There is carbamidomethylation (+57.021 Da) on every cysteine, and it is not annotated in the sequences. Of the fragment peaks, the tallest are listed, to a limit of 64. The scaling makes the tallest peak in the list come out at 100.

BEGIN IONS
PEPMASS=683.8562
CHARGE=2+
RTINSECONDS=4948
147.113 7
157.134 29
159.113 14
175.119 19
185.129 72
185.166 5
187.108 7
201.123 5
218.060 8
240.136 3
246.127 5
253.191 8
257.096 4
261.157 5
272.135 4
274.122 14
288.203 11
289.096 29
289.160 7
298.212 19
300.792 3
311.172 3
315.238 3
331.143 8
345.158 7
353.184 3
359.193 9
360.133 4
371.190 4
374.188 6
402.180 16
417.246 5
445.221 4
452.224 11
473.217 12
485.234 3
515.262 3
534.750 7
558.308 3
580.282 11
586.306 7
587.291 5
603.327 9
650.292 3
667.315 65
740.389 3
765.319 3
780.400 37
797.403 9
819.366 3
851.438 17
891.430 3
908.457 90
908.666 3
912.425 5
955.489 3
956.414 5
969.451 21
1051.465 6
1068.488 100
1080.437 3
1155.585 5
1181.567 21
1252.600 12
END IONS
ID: IAICGAISQYNR with an M+1 precursor
ID confidence: 90%
Alternative assignments: LALLHEQWDGGK - 5%
The evidence is split between these peptides.
Modifications: only the fixed ones
Chemical formula: C58H96N18O18S
Calculated monoisotopic mass: 1364.6871 Da
Cleavages seen: 11 of 11
Observed mass: 1365.698 Da (M+1 peak)
Peak labels under the best match: 175.119 = y1, 289.160 = y2, 452.224 = y3, 580.282 = y4, 667.315 = y5, 780.400 = y6, 851.438 = y7, 908.457 = y8, 1068.488 = y9, 534.750 = y9++, 1181.567 = y10, 1252.600 = y11, 185.129 = b2, 298.212 = b3, 515.262 = b5, 586.306 = b6, 272.135 = y2-NH3, 650.292 = y5-NH3, 891.430 = y8-NH3, 1051.465 = y9-NH3, 157.134 = a2, 558.308 = a6, 201.123 = internal IS, 218.060 = internal CG, 246.127 = internal IC-CO, 274.122 = internal IC, 289.096 = internal CGA, 331.143 = internal ICG, 345.158 = internal AIC, 402.180 = internal AICG

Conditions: The origin of the sample is Rattus norvegicus. Conditions of this sample: strain: Sprague-Dawley; material: liver; treatment: disulfiram; dose: 100 mg/kg body weight; medium: standard diet; time: 12 weeks. Proteins were cut into peptides with trypsin. These are HCD spectra acquired on Q Exactive.